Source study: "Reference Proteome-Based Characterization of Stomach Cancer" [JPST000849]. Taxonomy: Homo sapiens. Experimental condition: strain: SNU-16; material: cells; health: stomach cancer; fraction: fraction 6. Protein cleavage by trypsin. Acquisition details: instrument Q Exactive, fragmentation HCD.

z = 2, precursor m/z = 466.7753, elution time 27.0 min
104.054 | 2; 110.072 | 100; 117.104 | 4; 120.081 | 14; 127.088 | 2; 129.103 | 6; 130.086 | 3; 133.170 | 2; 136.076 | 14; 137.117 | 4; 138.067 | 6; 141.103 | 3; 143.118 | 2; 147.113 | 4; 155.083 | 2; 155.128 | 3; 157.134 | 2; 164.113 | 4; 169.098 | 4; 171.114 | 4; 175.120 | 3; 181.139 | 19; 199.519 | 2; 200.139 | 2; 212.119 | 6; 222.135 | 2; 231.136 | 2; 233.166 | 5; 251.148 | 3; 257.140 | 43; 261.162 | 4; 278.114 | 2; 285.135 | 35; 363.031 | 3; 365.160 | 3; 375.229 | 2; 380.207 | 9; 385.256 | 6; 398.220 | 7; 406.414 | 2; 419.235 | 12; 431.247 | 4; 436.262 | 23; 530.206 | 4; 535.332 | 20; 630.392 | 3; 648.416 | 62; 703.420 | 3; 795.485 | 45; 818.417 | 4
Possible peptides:
#1 HFIVPASR(+6.02) | 95%
Elemental formula: C37[13C]6H67N13O10
Monoisotopic mass: 931.5335 Da
Share of listed intensity explained: 78%
Neutral mass: 931.536 Da
Residues whose order the peaks leave open: P5-S7
Peaks accounted for:
110.07  imm H
648.42  y6+
795.49  y7+
257.14  a2+
285.14  b2+
436.26  y4+
535.33  y5+
181.14  y1+
120.08  imm F
419.24  y4-NH3+
380.21  b3-H2O+
398.22  b3+
233.17  int FI-CO
261.16  int FI
169.10  int PA
164.11  y1-NH3+
141.10  int PA-CO
251.15  y2-NH3+